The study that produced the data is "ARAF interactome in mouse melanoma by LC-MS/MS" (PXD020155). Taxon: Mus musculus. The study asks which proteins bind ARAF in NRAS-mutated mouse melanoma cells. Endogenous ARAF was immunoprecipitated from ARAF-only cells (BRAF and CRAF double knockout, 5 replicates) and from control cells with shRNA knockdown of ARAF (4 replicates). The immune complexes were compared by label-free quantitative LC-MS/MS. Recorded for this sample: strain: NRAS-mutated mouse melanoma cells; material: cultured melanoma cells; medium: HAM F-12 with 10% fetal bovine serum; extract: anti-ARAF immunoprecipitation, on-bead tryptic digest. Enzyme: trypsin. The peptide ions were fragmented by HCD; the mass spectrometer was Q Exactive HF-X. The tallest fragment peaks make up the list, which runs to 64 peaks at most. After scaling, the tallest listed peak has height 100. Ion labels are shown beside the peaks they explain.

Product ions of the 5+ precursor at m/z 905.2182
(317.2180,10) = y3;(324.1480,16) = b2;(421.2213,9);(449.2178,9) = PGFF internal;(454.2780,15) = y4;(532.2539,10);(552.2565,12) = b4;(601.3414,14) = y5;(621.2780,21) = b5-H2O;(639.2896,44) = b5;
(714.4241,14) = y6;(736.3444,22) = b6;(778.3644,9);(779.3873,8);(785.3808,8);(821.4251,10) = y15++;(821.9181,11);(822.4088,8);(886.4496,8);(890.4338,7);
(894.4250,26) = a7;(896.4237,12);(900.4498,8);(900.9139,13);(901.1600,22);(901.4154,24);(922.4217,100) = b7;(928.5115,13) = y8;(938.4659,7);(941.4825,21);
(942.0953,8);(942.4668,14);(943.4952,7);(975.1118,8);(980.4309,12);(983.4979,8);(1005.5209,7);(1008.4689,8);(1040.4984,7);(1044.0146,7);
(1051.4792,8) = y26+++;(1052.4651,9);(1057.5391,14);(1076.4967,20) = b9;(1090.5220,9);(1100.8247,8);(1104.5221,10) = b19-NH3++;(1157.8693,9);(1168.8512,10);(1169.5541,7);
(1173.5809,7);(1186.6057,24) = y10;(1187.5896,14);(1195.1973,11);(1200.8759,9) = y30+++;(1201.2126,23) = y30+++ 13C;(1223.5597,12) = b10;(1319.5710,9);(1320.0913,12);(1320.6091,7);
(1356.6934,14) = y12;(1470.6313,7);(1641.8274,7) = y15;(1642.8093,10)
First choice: HWLDSPWPGFFTLDGQPRSM(+15.99)TC(+305.07)PSTGLEEDVLFHIGK
Posterior probability: 0.25
Not ruled out: HWLDSPWPGFFTLDGQP(+15.99)RSMTC(+305.07)PSTGLEEDVLFHIGK - 0.05
Precursor neutral mass: 4521.055 Da